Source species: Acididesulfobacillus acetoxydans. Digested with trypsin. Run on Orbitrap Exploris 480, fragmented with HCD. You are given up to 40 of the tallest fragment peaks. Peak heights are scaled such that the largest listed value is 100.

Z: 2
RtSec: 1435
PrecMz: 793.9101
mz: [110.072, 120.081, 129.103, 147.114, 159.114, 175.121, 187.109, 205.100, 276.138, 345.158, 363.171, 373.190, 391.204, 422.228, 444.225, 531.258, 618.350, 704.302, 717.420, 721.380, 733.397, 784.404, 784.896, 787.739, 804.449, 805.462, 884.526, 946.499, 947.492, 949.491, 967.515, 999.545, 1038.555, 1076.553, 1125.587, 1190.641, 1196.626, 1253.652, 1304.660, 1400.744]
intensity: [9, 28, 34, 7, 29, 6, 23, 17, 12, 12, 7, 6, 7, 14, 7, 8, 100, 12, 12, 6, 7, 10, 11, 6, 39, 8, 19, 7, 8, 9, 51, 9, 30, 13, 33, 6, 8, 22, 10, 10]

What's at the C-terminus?
The residue is lysine (K).

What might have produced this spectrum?
SVFGASAYSVPVSSTK [near certain, 99%]

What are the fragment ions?
y1 (147.114), y4 (422.228), y6 (618.350), y7 (717.420), y8 (804.449), y9 (967.515), y10 (1038.555), y11 (1125.587), y12 (1196.626), y13 (1253.652), b2 (187.109), b4 (391.204), y1-H2O (129.103), b4-H2O (373.190), b5-H2O (444.225), b6-H2O (531.258), a2 (159.114), internal FG (205.100), internal FGA (276.138), internal FGAS (363.171), immonium F (120.081)